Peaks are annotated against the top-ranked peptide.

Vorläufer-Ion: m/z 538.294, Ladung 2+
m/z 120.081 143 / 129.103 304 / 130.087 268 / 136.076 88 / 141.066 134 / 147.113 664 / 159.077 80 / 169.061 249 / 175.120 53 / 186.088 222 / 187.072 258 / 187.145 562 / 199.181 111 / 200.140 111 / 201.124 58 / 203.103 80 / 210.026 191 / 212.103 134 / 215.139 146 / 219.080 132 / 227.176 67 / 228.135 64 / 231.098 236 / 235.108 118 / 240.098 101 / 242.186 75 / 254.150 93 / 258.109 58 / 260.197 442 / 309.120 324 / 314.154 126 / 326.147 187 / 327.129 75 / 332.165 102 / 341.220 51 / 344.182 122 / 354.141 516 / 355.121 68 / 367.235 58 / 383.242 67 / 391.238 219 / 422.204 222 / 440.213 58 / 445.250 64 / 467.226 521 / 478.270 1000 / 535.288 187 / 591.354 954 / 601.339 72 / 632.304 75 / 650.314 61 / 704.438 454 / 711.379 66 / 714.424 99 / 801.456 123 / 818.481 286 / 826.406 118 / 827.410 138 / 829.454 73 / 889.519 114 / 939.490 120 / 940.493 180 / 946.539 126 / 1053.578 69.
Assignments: [(147.113, "y1+ +K"), (260.197, "y2+ +L"), (391.238, "y3+ +M"), (478.270, "y4+ +S"), (591.354, "y5+ +L"), (704.438, "y6+ +L"), (818.481, "y7+ +N"), (889.519, "y8+ +A"), (946.539, "y9+ +G"), (187.072, "b2+ +EG"), (258.109, "b3+ +A"), (129.103, "y1-H2O+"), (130.087, "y1-NH3+"), (242.186, "y2-H2O+"), (801.456, "y7-NH3+"), (169.061, "b2-H2O+"), (240.098, "b3-H2O+"), (354.141, "b4-H2O+"), (355.121, "b4-NH3+"), (467.226, "b5-H2O+"), (159.077, "a2+"), (186.088, "internal AN"), (199.181, "internal LL-CO"), (200.140, "internal NL-CO"), (201.124, "internal LS"), (219.080, "internal SM"), (227.176, "internal LL"), (228.135, "internal NL"), (314.154, "internal LSM-H2O"), (332.165, "internal LSM"), (341.220, "internal NLL"), (445.250, "internal LLSM")]
Candidate peptides: {"EGANLLSMLK": "99%"}
Modified residues: none | Elemental formula: C46H82N12O15S | Calculated monoisotopic mass: 1074.5743 Da | Explained intensity: 65% | Bonds covered: 9 of 9 | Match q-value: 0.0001 | Source protein: Pericentrin (PCNT, O95613)
Apparently also in the isolation window: TLTELILDAQEHVK, 3+, precursor 537.30. Ions: b2+ 215.139, y3+ 383.242, y6+ 711.379, y7+ 826.406, y8+ 939.490

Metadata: Sample: Homo sapiens. Recorded for this sample: material: stress granule immunoprecipitate; genotype: FUS wild type; treatment: anti-GFP pull-down (GFP-G3BP1); stress: sodium arsenite 0.5 mM. Enzyme: trypsin. Fragmentation: HCD; instrument: Orbitrap Exploris 480.